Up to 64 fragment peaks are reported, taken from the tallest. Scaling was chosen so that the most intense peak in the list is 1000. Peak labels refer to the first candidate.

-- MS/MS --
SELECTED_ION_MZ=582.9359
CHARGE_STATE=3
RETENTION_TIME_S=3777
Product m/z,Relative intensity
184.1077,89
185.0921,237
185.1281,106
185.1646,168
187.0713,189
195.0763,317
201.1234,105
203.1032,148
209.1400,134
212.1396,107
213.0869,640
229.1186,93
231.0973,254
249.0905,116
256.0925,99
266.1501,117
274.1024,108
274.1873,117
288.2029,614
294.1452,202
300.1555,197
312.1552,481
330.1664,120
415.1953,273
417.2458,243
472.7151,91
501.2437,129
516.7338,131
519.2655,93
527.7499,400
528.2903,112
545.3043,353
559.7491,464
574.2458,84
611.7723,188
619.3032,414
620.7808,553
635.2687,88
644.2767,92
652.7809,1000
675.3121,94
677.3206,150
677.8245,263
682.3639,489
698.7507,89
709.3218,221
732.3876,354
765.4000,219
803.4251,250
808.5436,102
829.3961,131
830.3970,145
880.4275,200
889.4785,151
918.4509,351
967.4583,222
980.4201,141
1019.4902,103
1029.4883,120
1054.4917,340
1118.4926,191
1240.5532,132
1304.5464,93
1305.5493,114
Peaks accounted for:
- y2 +IR, 288.2029
- y3 +E, 417.2458
- y4 +Q, 545.3043
- y5 +H, 682.3639
- y6 +M[Oxidation], 829.3961
- y7^2 +D, 472.7151
- y9 +SS, 1118.4926
- y9^2, 559.7491
- y11 +GE, 1304.5464
- y11^2, 652.7809
- y12^2 +L, 709.3218
- b2 +ET, 231.0973
- b3 +V, 330.1664
- y6-CH4SO, 765.4000
- y7-CH4SO, 880.4275
- y8-CH4SO, 967.4583
- y9-CH4SO, 1054.4917
- y9-CH4SO^2, 527.7499
- y11-CH4SO, 1240.5532
- y11-CH4SO^2, 620.7808
- y12-CH4SO^2, 677.3206
- b2-H2O, 213.0869
- b3-H2O, 312.1552
- a2, 203.1032
- internal GE, 187.0713
- internal TV, 201.1234
- internal GES-H2O, 256.0925
- internal GES, 274.1024
- internal LGE, 300.1555
- y11 13C, 1305.5493
Hits:
- ETVLGESSDM[Oxidation]HQEIR	confident
Error: -1.8 ppm; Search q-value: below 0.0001; Precursor neutral mass: 1745.786 Da; Order not fixed by the main ion series: E1-T2, G5-E6, I14-R15
Likely also present: M[Oxidation]TDALSEEVR, 2+, precursor 583.77. Ions: b2 249.0905, y2 274.1873, y5 619.3032, b6 635.2687, y6 732.3876, y7 803.4251, y8 918.4509

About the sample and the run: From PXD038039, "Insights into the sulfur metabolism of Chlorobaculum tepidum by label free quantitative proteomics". Taxon: Chlorobaculum tepidum TLS. Conditions of this sample: material: whole cell lysate; time: 40 hours post incubation. The proteins had been digested by trypsin. MS2 fragmentation method: HCD.